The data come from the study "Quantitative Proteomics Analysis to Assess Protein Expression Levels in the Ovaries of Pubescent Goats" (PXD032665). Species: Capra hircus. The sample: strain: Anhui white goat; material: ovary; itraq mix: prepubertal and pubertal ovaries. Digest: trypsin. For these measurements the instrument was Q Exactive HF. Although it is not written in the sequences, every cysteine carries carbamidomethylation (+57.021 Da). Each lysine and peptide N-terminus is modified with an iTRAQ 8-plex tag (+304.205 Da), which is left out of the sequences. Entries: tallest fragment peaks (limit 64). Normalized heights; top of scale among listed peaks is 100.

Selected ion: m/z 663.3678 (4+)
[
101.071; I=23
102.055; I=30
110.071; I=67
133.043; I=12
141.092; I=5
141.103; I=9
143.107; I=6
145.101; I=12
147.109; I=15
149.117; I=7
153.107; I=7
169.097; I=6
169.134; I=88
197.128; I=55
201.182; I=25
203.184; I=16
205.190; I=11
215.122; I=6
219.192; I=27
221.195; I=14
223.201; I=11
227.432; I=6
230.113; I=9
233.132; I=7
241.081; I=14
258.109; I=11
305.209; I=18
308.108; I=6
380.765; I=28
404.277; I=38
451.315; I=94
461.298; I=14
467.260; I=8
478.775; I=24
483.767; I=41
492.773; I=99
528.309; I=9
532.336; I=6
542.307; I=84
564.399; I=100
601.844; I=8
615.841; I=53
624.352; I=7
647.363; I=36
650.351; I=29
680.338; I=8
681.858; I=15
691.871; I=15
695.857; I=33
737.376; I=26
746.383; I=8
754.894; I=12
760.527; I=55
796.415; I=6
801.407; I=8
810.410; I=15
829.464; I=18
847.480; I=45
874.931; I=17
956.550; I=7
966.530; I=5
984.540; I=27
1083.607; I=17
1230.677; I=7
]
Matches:
#1 VGADLSHVFCTQEAAPVIK	near certain, 99%
Calculated monoisotopic mass: 2649.4410 Da | Precursor mass error: +0.4 ppm | Precursor neutral mass: 2649.442 Da
Assigned peaks: y2 (564.40), b7++ (492.77), y1 (451.32), PV-CO internal (169.13), b8++ (542.31), immonium H (110.07), PV internal (197.13), y4 (760.53), b9++ (615.84), b6 (847.48), b7-H2O++ (483.77), b1 (404.28), b4 (647.36), b10++ (695.86), immonium E (102.06), y4++ (380.77), b7 (984.54), b11-H2O++ (737.38), immonium Q (101.07), b6-H2O (829.46), b8 (1083.61), b13++ (874.93), b12++ (810.41), b2 (461.30), immonium C(cam) (133.04), QE internal (258.11), TQ internal (230.11), AP-CO internal (141.10), b12-H2O++ (801.41), b11++ (746.38), a7 (956.55), b9 (1230.68), FC internal (308.11), AP internal (169.10), b3 (532.34), b7-H2O (966.53)